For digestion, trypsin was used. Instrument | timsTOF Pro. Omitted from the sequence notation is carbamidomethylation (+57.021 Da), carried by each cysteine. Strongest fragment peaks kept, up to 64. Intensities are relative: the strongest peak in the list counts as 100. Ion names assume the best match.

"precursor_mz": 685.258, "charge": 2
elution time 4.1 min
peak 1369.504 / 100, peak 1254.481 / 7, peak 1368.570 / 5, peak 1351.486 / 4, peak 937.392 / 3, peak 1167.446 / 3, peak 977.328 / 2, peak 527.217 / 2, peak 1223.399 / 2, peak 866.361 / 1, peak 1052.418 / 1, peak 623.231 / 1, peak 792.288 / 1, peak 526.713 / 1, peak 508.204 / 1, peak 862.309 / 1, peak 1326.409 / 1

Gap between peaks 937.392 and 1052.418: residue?
With a residue mass of 115.027, aspartate (D) matches the gap of 115.026.

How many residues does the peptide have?
Residue count: 12.

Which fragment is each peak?
508.204 y4, 623.231 y5, 866.361 y7, 937.392 y8, 1052.418 y9, 526.713 y9(2+), 1167.446 y10, 1254.481 y11, 862.309 b8, 977.328 b9, 1223.399 b11, 1369.504 precursor

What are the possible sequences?
- DSDDADKDDMDK (prob. 0.99)

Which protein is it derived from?
Uncharacterized protein (A0A8C7PN68, Oncorhynchus mykiss), residues 410 to 421; number of other genes with the same peptide: 2.

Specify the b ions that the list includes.
b8, b9 and b11.